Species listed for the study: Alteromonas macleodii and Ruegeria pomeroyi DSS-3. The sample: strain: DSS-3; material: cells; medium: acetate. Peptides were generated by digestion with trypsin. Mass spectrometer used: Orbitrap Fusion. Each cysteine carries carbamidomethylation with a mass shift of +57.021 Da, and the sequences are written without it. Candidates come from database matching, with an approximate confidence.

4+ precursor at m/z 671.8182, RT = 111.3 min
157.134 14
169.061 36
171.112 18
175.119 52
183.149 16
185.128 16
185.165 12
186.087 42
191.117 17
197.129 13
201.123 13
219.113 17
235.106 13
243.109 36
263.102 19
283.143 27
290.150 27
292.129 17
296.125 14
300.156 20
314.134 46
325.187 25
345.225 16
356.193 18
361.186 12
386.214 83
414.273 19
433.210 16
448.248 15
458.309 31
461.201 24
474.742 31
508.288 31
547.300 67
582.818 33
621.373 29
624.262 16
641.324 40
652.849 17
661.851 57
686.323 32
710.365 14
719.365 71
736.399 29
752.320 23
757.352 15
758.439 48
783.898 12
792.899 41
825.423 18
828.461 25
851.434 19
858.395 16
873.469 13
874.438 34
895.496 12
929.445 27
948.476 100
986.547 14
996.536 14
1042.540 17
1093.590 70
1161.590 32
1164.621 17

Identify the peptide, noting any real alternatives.
ANPTDFYQYFDGTAPTHHLYGLR
Confidence: firm

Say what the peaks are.
175.119 -> y1 | 345.225 -> y3 | 508.288 -> y4 | 621.373 -> y5 | 895.496 -> y7 | 448.248 -> y7++ | 996.536 -> y8 | 1093.590 -> y9 | 547.300 -> y9++ | 1164.621 -> y10 | 582.818 -> y10++ | 661.851 -> y12++ | 719.365 -> y13++ | 792.899 -> y14++ | 874.438 -> y15++ | 186.087 -> b2 | 283.143 -> b3 | 652.849 -> y12-H2O++ | 710.365 -> y13-H2O++ | 783.898 -> y14-H2O++ | 169.061 -> b2-NH3 | 171.112 -> internal GL | 235.106 -> internal DF-CO | 263.102 -> internal DF | 292.129 -> internal YQ | 296.125 -> internal PTD-H2O | 314.134 -> internal PTD | 461.201 -> internal PTDF | 624.262 -> internal PTDFY | 752.320 -> internal PTDFYQ
Probable co-eluting peptide: IADVGANPINVPDYDGLLR, 3+, precursor 671.35. Ions: 185.128 -> b2 | 300.156 -> b3 | 458.309 -> y4 | 641.324 -> b7 | 736.399 -> y6 | 948.476 -> y8 | 1161.590 -> y10